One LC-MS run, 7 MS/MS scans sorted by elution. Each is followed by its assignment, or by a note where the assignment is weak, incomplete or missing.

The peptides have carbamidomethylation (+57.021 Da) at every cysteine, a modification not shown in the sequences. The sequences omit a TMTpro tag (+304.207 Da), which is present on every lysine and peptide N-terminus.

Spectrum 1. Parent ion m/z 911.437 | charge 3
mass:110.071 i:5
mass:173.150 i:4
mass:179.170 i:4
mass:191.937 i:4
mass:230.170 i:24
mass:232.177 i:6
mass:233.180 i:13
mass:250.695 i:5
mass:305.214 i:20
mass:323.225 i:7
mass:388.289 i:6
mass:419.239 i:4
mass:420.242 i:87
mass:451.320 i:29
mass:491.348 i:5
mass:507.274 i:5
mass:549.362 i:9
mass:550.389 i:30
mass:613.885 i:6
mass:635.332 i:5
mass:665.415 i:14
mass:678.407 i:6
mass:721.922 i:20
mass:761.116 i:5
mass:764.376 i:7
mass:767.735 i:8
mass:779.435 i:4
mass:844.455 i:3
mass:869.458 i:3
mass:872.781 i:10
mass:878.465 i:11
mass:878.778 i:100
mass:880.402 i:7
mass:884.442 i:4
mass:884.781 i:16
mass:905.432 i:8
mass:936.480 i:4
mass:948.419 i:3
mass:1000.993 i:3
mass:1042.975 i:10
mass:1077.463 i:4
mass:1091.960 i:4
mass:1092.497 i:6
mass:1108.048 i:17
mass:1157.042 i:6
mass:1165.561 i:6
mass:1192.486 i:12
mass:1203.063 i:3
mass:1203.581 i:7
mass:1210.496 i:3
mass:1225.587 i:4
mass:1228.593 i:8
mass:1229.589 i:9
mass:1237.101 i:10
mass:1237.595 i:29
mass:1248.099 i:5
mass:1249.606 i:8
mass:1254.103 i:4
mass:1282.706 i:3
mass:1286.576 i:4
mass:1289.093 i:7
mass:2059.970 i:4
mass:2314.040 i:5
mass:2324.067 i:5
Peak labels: 305.214 is cleaved tag; 420.242 is b1; 451.320 is y1; 549.362 is y4^2; 550.389 is y2; 613.885 is y5^2; 665.415 is y3; 678.407 is y6^2; 721.922 is y7^2; 779.435 is y8^2; 878.465 is y10-H2O^2; 878.778 is prec-H3PO4^3; 905.432 is prec-H2O^3; 936.480 is y11-NH3^2; 948.419 is b6-H3PO4; 1000.993 is y12-NH3^2; 1042.975 is b13-H3PO4^2; 1077.463 is b7-H3PO4; 1091.960 is b13^2; 1108.048 is y14-H3PO4^2; 1157.042 is y14^2; 1192.486 is b8-H3PO4
Candidate: N[Deamidated]S[Phospho]QEDSEDSEEKDVK [90%]

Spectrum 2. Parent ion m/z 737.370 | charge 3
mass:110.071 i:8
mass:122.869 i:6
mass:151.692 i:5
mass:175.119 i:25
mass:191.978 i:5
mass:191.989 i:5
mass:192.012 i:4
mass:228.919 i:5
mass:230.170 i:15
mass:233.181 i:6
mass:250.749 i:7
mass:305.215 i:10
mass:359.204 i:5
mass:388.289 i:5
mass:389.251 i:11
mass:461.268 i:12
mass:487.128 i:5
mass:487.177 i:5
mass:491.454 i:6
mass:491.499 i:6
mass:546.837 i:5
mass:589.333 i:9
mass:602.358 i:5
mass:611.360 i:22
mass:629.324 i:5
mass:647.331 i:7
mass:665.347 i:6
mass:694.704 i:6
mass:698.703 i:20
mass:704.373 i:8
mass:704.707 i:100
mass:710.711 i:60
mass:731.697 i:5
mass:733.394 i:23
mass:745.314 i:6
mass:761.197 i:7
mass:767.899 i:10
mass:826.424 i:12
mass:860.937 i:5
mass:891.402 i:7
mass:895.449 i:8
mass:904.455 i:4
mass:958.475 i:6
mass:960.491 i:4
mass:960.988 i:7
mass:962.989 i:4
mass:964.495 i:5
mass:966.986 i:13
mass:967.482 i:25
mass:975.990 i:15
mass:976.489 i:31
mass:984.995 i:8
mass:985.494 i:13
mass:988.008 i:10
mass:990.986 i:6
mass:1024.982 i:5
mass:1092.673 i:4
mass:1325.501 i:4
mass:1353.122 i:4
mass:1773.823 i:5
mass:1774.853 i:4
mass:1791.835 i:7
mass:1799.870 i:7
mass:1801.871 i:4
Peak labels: 175.119 is y1; 305.215 is cleaved tag; 389.251 is y3; 461.268 is b2-H3PO4; 546.837 is y7^2; 589.333 is y5; 602.358 is y8-H2O^2; 611.360 is y8^2; 647.331 is b4-H3PO4; 704.707 is prec-H3PO4^3; 731.697 is prec-NH3^3; 733.394 is y10^2; 745.314 is b4; 826.424 is y12^2; 860.937 is y13-H3PO4^2; 891.402 is b6-H3PO4; 1092.673 is y7
Candidate: SS[Phospho]AN[Deamidated]EDEAKAETIR [85%]; or something else [15%]

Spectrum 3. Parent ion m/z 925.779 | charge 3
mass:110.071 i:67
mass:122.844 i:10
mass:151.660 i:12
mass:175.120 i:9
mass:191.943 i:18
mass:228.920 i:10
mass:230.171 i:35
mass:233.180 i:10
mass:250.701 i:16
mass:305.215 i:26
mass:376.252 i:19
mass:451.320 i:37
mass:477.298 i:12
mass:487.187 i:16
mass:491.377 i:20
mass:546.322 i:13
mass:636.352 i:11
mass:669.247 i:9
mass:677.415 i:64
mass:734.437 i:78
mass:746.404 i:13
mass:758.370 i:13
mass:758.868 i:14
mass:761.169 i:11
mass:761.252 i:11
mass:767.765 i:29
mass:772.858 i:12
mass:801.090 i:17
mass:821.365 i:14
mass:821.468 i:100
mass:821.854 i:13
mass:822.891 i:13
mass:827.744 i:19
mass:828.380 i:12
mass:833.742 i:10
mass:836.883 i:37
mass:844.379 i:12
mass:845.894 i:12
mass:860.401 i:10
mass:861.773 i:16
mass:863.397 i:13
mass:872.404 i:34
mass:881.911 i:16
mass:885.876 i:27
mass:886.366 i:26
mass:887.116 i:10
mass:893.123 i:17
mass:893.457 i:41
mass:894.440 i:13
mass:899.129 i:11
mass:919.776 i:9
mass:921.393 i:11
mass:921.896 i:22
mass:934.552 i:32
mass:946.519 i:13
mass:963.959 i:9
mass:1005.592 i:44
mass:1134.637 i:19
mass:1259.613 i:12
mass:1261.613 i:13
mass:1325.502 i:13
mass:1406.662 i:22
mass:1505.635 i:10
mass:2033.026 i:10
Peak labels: 110.071 is immonium H; 305.215 is cleaved tag; 376.252 is b1; 451.320 is y1; 477.298 is b2; 546.322 is b3-H3PO4; 636.352 is y9^2; 677.415 is y3; 734.437 is y4; 746.404 is b5-H3PO4; 821.468 is y5; 836.883 is b13-H3PO4^2; 844.379 is b5; 872.404 is b14-H3PO4^2; 885.876 is b13^2; 893.123 is prec-H3PO4^3; 893.457 is prec-H3PO4^3 M+1; 919.776 is prec-H2O^3; 921.393 is b14^2; 921.896 is b14^2 M+1; 934.552 is y6; 946.519 is b7-H3PO4; 1005.592 is y7; 1134.637 is y8; 1406.662 is b11-H3PO4
Candidate: ATS[Phospho]AETVESEN[Deamidated]HEALSGPEK [90%]

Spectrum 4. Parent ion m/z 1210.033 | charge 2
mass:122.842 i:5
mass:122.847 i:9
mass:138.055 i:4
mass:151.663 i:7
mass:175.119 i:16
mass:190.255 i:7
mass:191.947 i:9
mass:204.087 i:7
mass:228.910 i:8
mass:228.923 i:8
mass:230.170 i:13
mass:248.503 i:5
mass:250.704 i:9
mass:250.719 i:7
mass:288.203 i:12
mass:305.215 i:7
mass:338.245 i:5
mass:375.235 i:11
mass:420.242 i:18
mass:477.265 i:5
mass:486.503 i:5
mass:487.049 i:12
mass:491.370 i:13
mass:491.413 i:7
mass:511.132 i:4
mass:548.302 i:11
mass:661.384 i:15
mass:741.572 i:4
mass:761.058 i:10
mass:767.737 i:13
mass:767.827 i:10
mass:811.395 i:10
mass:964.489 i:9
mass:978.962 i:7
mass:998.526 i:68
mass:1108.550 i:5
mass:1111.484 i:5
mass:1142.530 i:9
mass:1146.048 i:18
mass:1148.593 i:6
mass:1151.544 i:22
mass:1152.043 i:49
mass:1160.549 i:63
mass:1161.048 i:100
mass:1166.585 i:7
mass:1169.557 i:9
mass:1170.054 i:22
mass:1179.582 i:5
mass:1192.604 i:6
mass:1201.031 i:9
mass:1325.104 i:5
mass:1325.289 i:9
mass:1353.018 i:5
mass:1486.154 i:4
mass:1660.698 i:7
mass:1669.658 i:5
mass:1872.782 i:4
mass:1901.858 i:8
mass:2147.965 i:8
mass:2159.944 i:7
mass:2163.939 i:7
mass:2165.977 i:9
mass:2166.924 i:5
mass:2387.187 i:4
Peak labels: 175.119 is y1; 288.203 is y2; 305.215 is cleaved tag; 375.235 is y3; 420.242 is b1; 477.265 is b2; 548.302 is b3; 661.384 is b4; 811.395 is y7; 964.489 is b7; 1108.550 is b9; 1160.549 is prec-H3PO4^2; 1161.048 is prec-H3PO4^2 M+1; 1179.582 is b10; 1201.031 is prec-NH3^2
Candidate: DGALSSESGASSSS[Phospho]YSGESLR selected as M+1 [30%]; or DGALSSESGASS[Phospho]SSYSGESLR selected as M+1 [25%]; or DGALSSESGAS[Phospho]SSSYSGESLR selected as M+1 [20%]; or DGALSSESGASSS[Phospho]SYSGESLR selected as M+1 [20%]

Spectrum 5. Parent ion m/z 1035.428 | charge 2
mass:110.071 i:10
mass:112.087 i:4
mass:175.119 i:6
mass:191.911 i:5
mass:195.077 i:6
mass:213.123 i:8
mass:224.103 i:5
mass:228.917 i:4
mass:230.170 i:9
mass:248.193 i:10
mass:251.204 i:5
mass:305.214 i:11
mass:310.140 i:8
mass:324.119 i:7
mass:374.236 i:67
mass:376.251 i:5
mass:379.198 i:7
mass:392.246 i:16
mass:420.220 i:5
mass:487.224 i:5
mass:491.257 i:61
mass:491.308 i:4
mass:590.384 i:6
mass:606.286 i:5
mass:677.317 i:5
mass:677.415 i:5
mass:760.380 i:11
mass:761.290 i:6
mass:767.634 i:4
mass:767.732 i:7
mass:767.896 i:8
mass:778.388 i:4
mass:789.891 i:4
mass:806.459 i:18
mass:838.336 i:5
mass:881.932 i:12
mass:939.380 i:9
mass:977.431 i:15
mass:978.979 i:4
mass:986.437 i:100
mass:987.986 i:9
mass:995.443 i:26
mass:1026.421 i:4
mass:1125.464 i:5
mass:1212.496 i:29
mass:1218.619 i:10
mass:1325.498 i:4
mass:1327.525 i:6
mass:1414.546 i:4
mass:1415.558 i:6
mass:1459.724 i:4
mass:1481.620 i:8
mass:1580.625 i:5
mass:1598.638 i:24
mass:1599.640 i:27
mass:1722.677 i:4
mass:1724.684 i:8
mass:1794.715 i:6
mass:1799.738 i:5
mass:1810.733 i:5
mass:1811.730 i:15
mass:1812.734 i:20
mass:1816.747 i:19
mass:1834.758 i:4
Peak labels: 112.087 is immonium R-NH3; 175.119 is y1; 305.214 is cleaved tag; 392.246 is b1; 420.220 is y4; 491.257 is y5; 606.286 is y6; 677.317 is y7; 760.380 is b5-H2O; 778.388 is b5; 1026.421 is prec-NH3^2
Candidate: SPSSDS[Phospho]WTCADASTGR selected as M+1 [60%]; or S[Phospho]PSSDSWTCADASTGR selected as M+1 [10%]; or SPSSDSWT[Phospho]CADASTGR selected as M+1 [5%]; or SPSS[Phospho]DSWTCADASTGR selected as M+1 [5%]; or something else [20%]

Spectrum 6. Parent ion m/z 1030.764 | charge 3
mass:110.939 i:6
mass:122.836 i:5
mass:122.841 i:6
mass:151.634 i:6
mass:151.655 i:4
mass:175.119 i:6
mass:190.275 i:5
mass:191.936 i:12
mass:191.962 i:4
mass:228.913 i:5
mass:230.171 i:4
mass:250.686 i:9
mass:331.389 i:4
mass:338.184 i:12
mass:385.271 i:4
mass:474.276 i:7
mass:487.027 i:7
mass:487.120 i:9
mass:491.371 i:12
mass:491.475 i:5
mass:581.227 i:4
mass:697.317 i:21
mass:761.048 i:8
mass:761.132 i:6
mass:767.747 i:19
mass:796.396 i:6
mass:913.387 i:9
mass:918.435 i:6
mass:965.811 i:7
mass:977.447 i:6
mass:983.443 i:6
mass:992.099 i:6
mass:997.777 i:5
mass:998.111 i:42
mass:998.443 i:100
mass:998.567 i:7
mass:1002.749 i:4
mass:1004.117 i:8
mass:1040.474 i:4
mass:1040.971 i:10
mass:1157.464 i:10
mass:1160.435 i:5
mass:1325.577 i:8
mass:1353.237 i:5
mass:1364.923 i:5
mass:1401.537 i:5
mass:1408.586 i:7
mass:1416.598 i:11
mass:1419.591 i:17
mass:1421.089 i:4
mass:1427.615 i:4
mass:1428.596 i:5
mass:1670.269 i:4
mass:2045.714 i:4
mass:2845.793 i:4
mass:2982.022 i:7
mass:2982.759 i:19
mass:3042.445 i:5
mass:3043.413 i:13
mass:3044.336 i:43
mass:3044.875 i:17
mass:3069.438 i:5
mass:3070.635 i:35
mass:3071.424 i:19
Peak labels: 175.119 is y1; 338.184 is y2; 474.276 is b7^2; 697.317 is y5; 913.387 is y7; 997.777 is prec-H3PO4^3; 998.111 is prec-H3PO4^3 M+1; 998.443 is prec-H3PO4^3 M+2; 1157.464 is y9; 1401.537 is y11; 2045.714 is y16
Candidate: GLMAGGRPEGQY[Phospho]SEDEDTDTEEYR selected as M+1 [45%]; or GLMAGGRPEGQYS[Phospho]EDEDTDTEEYR selected as M+1 [30%]; or GLMAGGRPEGQ[Deamidated]Y[Phospho]SEDEDTDTEEYR [10%]

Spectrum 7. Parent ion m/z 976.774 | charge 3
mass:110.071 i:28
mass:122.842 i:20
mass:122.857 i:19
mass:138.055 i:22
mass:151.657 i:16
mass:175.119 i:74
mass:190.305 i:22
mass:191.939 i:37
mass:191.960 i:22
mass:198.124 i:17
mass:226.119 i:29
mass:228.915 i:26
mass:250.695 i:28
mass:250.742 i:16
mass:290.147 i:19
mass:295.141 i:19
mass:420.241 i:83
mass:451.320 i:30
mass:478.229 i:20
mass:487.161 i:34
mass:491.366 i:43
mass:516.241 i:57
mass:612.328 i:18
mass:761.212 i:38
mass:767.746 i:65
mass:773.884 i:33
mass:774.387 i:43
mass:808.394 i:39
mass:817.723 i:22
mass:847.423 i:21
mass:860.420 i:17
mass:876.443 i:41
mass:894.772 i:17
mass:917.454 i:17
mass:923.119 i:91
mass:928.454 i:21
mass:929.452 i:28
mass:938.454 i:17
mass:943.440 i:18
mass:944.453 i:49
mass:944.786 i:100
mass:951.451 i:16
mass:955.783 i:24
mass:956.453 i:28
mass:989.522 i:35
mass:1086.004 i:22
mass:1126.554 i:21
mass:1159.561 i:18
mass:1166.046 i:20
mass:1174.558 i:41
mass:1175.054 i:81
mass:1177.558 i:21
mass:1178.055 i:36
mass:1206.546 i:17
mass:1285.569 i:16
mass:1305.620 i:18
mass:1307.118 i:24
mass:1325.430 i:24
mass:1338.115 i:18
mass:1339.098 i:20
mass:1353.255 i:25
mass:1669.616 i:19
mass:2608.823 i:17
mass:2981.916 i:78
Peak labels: 110.071 is immonium H; 478.229 is y4; 612.328 is b8^2; 773.884 is b11^2; 774.387 is b11^2 M+1; 876.443 is b5; 928.454 is b14^2; 989.522 is b6; 1086.004 is b17^2
Candidate: ENEAQLPHHGEPPDEADLS[Phospho]PQSF [75%]; or something else [25%]

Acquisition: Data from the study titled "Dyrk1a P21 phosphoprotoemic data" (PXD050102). Source organism: Mus musculus. Whole brains snap-frozen, trypsin-digested, fractionated by solid-phase extraction; phosphopeptides enriched by site-specific antibody immunoaffinity (protein A beads); LC-MS/MS on Orbitrap Fusion. Experimental condition: material: whole brain; time: postnatal day 21; extract: phosphopeptide immunoaffinity enrichment. The digestion used trypsin. The spectra come from Orbitrap Fusion, and fragmentation was by HCD.